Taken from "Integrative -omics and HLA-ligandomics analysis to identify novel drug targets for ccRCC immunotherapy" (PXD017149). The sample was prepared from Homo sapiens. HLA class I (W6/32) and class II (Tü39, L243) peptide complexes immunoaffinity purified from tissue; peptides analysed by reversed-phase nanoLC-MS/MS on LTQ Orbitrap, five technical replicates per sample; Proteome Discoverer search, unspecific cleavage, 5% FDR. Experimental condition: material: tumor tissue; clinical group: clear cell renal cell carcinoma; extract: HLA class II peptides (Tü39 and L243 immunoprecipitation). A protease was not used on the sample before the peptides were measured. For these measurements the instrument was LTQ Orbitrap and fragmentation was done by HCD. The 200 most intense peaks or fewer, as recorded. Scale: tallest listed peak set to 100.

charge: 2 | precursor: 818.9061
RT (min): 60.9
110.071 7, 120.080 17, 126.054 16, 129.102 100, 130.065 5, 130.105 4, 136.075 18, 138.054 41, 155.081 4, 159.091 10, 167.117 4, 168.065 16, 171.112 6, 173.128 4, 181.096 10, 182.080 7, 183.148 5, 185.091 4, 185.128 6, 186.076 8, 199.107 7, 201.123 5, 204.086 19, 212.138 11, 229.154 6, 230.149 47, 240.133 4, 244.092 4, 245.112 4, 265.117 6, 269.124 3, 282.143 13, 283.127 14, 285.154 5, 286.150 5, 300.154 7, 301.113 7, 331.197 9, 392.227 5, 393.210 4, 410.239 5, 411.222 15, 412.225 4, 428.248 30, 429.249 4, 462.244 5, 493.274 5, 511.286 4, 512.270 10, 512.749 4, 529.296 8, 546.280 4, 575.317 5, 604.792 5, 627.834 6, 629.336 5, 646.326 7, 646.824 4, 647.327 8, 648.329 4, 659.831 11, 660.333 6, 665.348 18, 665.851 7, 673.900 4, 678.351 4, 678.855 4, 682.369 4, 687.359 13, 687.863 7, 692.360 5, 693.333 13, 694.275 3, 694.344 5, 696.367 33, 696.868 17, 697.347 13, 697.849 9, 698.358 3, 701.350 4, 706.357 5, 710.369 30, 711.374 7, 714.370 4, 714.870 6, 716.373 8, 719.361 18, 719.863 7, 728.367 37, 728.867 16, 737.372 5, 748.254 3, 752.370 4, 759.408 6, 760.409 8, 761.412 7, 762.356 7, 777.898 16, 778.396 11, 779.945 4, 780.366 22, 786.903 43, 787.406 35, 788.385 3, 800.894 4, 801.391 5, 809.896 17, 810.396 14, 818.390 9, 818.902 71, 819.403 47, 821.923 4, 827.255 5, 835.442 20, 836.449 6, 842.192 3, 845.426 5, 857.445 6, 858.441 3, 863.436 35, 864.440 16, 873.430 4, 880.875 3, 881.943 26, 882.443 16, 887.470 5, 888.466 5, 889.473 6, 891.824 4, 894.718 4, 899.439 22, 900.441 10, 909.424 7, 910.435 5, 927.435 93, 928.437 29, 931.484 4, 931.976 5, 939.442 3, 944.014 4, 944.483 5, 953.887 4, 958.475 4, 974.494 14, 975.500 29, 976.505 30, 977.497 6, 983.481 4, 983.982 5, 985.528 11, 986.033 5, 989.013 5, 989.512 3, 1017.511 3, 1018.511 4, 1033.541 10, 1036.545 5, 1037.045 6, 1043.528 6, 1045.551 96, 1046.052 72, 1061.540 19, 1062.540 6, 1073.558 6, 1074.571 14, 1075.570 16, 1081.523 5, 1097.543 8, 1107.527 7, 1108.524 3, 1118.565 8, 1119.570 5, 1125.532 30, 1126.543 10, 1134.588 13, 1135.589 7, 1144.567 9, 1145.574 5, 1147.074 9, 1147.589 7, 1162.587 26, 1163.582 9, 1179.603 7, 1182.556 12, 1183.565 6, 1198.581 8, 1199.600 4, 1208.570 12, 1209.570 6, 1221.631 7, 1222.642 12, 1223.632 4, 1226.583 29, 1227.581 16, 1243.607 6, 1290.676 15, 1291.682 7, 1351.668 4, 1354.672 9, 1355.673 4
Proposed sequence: ERM(ox)FLSFPTTKTY [99%]
PTMs: oxidation on M3 | Molecular formula: C75H113N17O22S | Precursor error: +0.6 ppm | Explained intensity: 44% | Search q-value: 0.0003
Interpreted peaks:
* 120.08 = imm F
* 136.08 = imm Y
* 182.08 = y1
* 265.12 = y2-H2O
* 269.12 = b2-NH3
* 282.14 = internal PTT-H2O
* 283.13 = y2
* 286.15 = b2
* 300.15 = internal PTT
* 331.20 = internal TTK
* 393.21 = y3-H2O
* 411.22 = y3
* 412.23 = y3+i
* 428.25 = internal PTTK
* 429.25 = internal PTTK+i
* 512.27 = y4
* 512.75 = b8²⁺
* 529.30 = internal PTTKT
* 604.79 = b10-H2O²⁺
* 629.34 = b5-CH4SO
* 692.36 = y6-H2O
* 693.33 = b5
* 710.37 = y6
* 711.37 = y6+i
* 716.37 = b6-CH4SO
* 719.36 = b12-H2O²⁺
* 719.86 = b12-H2O²⁺+i
* 728.37 = b12²⁺
* 728.87 = b12²⁺+i
* 752.37 = a6
* 762.36 = b6-H2O
* 780.37 = b6
* 786.90 = precursor-CH4SO²⁺
* 787.41 = precursor-CH4SO²⁺+i
* 809.90 = precursor-H2O²⁺
* 810.40 = precursor-H2O²⁺+i
* 818.90 = precursor²⁺
* 819.40 = precursor²⁺+i
* 857.45 = y7
* 858.44 = y7+i
* 863.44 = b7-CH4SO
* 864.44 = b7-CH4SO+i
* 899.44 = a7
* 900.44 = a7+i
* 909.42 = b7-H2O
* 910.44 = b7-H2O+i
* 927.44 = b7
* 928.44 = b7+i
* 1061.54 = b9-CH4SO
* 1062.54 = b9-CH4SO+i
* 1097.54 = a9
* 1107.53 = b9-H2O
* 1108.52 = b9-H2O+i
* 1125.53 = b9
* 1126.54 = b9+i
* 1162.59 = b10-CH4SO
* 1163.58 = b10-CH4SO+i
* 1198.58 = a10
* 1208.57 = b10-H2O
* 1209.57 = b10-H2O+i
* 1226.58 = b10
* 1227.58 = b10+i
* 1290.68 = b11-CH4SO
* 1291.68 = b11-CH4SO+i
* 1354.67 = b11
* 1355.67 = b11+i
Likely co-fragmented peptide: LGNEFVSQLTNQQR/2 at m/z 817.42, with b2 171.11, b3 285.15, y5 646.33, b6 660.33, y6 759.41, y7 887.47, y8 974.49, y9 1073.56